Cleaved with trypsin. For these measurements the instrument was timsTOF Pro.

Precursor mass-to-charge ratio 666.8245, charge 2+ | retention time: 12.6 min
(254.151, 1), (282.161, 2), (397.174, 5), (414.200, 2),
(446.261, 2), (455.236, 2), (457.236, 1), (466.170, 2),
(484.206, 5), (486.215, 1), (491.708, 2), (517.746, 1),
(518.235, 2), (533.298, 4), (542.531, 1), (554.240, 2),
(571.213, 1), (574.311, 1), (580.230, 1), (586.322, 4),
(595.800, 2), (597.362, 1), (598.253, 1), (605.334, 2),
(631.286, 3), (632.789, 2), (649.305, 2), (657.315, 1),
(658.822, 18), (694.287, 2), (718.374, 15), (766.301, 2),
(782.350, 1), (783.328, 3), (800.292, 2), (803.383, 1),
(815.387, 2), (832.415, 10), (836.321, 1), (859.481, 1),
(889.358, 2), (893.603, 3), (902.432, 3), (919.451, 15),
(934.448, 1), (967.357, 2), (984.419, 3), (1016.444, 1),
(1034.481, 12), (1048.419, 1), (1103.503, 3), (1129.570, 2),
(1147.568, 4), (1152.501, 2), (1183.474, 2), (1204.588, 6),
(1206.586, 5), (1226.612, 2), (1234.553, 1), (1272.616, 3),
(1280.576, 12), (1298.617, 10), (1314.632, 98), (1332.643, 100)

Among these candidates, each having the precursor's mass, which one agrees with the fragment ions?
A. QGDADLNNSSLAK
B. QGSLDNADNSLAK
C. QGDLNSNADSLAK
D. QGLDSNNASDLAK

QGLDSNNASDLAK, choice D. Matched b and y ion counts: 2 for A, 4 for B, 6 for C and 10 for D.

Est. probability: 0.99
Ion assignments:
m/z 397.17: b4-NH3
m/z 414.20: b4
m/z 446.26: y4
m/z 484.21: b5-NH3
m/z 517.75: y10++
m/z 533.30: y5
m/z 586.32: y6-H2O
m/z 598.25: b6-NH3
m/z 718.37: y7
m/z 782.35: b8-H2O
m/z 783.33: b8-NH3
m/z 815.39: y8-NH3
m/z 832.42: y8
m/z 902.43: y9-NH3
m/z 919.45: y9
m/z 984.42: b10-H2O
m/z 1034.48: y10
m/z 1129.57: y11-H2O
m/z 1147.57: y11
m/z 1204.59: y12
m/z 1332.64: parent